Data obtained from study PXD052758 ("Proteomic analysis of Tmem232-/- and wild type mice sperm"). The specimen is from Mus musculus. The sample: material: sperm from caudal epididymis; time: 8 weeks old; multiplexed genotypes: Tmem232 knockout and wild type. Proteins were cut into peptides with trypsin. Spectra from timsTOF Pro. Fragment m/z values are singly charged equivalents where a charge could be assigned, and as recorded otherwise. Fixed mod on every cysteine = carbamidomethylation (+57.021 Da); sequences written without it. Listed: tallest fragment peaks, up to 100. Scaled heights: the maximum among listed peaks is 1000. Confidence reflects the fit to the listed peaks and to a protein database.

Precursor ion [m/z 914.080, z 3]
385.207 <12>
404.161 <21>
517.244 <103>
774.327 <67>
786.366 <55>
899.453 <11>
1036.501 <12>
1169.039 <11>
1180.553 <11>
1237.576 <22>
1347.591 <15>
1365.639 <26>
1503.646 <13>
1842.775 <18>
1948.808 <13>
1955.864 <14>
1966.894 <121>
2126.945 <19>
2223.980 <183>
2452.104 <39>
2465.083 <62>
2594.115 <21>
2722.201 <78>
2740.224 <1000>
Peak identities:
mz,ion
404.161,b3
517.244,b4
774.327,b6
786.366,y6
899.453,y7
1036.501,y8
1169.039,y21^2
1180.553,y10
1237.576,y11
1365.639,y12
1503.646,b13
1966.894,y18
2126.945,y19
2223.980,y20
2452.104,y22
2465.083,b22
2594.115,b23
2740.224,precursor
Best match: CKDLPCPGTCSVQGGSHIFTFDEK
Posterior probability: 99%
Calculated mass: 2739.2091 Da | Explained intensity: 92% | Bonds covered: 13 of 23 | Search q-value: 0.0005 | Protein match: Mucin-2 (Muc5b, E9Q5I3) | Position in protein: 420-443 | Protein's organism: Mus musculus | Measured neutral mass: 2739.218 Da | Stretches of unproven order: C1-K2, P7-V12, G15-S16, F19-D22